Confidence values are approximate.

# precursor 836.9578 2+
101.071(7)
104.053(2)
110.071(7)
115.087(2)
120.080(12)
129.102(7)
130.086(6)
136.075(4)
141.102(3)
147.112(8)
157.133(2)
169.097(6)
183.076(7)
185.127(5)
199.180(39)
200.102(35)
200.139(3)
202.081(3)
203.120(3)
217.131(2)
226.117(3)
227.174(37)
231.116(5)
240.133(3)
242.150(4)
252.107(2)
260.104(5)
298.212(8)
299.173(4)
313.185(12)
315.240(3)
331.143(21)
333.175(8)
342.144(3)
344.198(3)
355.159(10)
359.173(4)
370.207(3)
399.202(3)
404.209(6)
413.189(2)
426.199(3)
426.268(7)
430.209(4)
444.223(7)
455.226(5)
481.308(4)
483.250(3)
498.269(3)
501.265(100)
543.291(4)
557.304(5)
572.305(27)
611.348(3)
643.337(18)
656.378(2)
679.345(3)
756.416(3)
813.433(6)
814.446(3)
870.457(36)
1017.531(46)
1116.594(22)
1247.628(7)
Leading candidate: LIAQMVFGGIAAPAGEK [high]
PTMs: none; Formula: C76H125N19O21S; Theoretical neutral mass: 1671.9018 Da; Mass error: -0.5 ppm; Share of listed intensity explained: 88%; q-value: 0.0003; Observed mass: 1671.901 Da; Residues the ladder does not order: G15-E16
Identified fragments:
y1 147.112
y3 333.175
y4 404.209
y5 501.265
y6 572.305
y7 643.337
y8 756.416
y9 813.433
y10 870.457
y11 1017.531
y12 1116.594
y13 1247.628
b2 227.174
b3 298.212
b4 426.268
b5 557.304
b6 656.378
y1-18 129.102
y1-17 130.086
y5-18 483.250
y8-17^2+ 370.207
y14-18^2+ 679.345
a2 199.180
int. AP-28 141.102
int. IA-28 157.133
int. AP 169.097
int. IA 185.127
int. AQ 200.102
int. MV-28 203.120
int. PAG 226.117
int. MV 231.116
int. AAP 240.133
int. GIA 242.150
int. QM 260.104
int. IAQ 313.185
int. AQM 331.143
int. PAGE 355.159
int. QMV 359.173
int. AQMV 430.209
int. IAQM 444.223
imm Q 101.071
imm M 104.053
imm F 120.080

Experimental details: Protease for the digest: trypsin. Mass spectrometer used: Q Exactive. Processing: isotope clusters collapsed and converted to charge 1; other peaks left as measured.